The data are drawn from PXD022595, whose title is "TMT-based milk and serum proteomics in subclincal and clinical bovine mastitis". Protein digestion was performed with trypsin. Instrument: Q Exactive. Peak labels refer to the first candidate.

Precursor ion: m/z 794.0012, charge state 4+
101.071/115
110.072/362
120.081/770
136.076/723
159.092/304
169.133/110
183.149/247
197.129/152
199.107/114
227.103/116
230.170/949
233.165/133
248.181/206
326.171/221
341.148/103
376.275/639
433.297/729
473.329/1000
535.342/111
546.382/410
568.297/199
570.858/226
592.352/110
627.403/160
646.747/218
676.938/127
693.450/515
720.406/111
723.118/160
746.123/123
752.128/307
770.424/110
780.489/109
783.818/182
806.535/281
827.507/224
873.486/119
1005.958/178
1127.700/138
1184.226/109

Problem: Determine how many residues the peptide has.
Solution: Number of residues: 22.

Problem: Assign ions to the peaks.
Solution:
y1+ +K(tmt) 376.275
y2+ +G 433.297
y3+ +L 546.382
y4+ +F 693.450
y5+ +I 806.535
b7++ 535.342
b8++ +A 570.858
b9++ +I 627.403
b10++ +V 676.938
b13+++ +LK(tmt)D 646.747
b15+++ +TQ 723.118
b16+++ +S 752.128
b17++ +I 1184.226
imm(Q) 101.071
imm(F) 120.081
cleaved tag 230.170

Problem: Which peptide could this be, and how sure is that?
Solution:
* (tmt)-VNRPFLIAIVLK(tmt)DTQSIIFLGK(tmt): 99%

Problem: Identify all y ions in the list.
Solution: y1, y2, y3, y4 and y5.